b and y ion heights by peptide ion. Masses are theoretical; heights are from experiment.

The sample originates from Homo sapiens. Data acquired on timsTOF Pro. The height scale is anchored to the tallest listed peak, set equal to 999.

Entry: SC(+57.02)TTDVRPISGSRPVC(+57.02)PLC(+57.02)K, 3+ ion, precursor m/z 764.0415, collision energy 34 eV
517.280 Th / 562 y(4)
565.192 Th / 849 b(5)
630.813 Th / 999 y(11)^2
813.932 Th / 674 y(14)^2
863.466 Th / 899 y(15)^2
887.422 Th / 687 b(16)^2
1022.027 Th / 137 y(18)^2
1072.506 Th / 312 b(19)^2

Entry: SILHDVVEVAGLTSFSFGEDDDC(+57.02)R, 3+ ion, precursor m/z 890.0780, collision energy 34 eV
450.177 Th / 753 y(3)
617.346 Th / 802 b(12)^2
667.751 Th / 819 y(11)^2
667.869 Th / 999 b(13)^2
680.230 Th / 197 y(5)
718.275 Th / 393 y(12)^2
764.430 Th / 704 b(7)
784.920 Th / 770 b(15)^2
828.436 Th / 508 b(16)^2
866.294 Th / 966 y(7)
893.473 Th / 410 b(8)
992.541 Th / 655 b(9)
1110.029 Th / 622 b(21)^2
1233.684 Th / 737 b(12)
1334.731 Th / 377 b(13)

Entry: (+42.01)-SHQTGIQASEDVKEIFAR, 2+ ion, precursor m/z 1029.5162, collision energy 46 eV
267.109 Th / 618 b(2)
393.224 Th / 263 y(3)
395.167 Th / 881 b(3)
496.215 Th / 518 b(4)
506.309 Th / 672 y(4)
553.237 Th / 627 b(5)
635.351 Th / 645 y(5)
666.321 Th / 999 b(6)
763.446 Th / 218 y(6)
794.379 Th / 427 b(7)
862.515 Th / 227 y(7)
865.416 Th / 490 b(8)
952.448 Th / 527 b(9)
977.541 Th / 390 y(8)
1193.616 Th / 463 y(10)
1196.518 Th / 363 b(11)
1264.653 Th / 390 y(11)
1392.712 Th / 236 y(12)
1423.681 Th / 218 b(13)